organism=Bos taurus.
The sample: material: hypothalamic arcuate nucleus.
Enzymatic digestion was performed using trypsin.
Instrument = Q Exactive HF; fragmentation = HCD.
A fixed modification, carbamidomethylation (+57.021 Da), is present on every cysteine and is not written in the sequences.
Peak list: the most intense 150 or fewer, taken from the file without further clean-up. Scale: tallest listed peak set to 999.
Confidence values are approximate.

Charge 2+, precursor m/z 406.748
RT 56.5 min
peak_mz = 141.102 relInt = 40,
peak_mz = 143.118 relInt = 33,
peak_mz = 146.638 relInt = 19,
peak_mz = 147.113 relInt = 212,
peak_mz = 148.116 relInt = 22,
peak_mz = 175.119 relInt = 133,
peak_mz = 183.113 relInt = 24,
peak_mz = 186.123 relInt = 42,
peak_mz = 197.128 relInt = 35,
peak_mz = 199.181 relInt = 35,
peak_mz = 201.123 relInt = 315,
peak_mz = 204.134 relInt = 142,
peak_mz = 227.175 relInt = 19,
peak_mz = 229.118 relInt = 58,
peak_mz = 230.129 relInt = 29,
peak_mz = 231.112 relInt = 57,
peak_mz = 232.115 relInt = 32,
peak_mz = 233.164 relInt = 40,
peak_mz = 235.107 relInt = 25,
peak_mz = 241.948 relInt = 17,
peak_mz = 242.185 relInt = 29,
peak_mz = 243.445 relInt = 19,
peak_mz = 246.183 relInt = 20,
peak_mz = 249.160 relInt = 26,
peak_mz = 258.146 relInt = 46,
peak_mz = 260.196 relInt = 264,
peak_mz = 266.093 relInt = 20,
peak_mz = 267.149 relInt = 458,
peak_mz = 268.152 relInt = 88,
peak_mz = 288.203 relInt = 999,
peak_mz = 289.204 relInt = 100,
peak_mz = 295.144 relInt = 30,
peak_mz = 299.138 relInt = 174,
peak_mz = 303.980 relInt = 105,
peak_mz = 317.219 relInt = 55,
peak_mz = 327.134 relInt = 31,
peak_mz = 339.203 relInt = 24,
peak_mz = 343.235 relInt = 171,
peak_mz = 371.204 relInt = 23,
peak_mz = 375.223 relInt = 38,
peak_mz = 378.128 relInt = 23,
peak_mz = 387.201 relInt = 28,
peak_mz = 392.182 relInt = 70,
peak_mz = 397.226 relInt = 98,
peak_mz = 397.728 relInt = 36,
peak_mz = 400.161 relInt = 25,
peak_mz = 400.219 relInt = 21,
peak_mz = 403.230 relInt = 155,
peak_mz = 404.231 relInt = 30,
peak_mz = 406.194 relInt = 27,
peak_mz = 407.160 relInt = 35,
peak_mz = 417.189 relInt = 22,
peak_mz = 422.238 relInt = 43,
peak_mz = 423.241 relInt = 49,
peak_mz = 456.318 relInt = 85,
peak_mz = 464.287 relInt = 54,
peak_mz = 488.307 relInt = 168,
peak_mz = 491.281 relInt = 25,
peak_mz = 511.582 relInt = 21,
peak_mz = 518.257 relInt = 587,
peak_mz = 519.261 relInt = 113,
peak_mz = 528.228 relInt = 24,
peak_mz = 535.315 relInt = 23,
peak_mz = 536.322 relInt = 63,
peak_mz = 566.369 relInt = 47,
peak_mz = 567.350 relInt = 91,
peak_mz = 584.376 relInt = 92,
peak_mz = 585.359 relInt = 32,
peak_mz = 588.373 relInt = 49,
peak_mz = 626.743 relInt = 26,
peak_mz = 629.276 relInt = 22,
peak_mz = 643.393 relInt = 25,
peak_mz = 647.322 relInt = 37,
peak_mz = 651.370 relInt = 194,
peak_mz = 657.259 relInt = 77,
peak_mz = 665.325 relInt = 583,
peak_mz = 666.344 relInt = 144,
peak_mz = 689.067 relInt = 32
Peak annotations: 147.113 y1 +K, 246.183 y2 +V, 343.235 y3 +P, 456.318 y4 +L, 584.376 y5 +Q, 229.118 b2 +DL, 567.350 y5-NH3, 201.123 a2, 148.116 y1 isotope
Sequence: DLQLPVK
Conf.: 95%
Formula: C37H65N9O11
Theoretical neutral mass: 811.4804 Da
Cleavages seen: 5 of 6
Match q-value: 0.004
Protein: Mitochondrial amidoxime reducing component 1 (MTARC1, G5E6I5)
Residues: 132-138
Observed mass: 811.481 Da
Looks chimeric with: DFHQEVFLGK (3+, m/z 407.21): 204.134 y2, 317.219 y3, 400.161 b3, 464.287 y4, 657.259 b5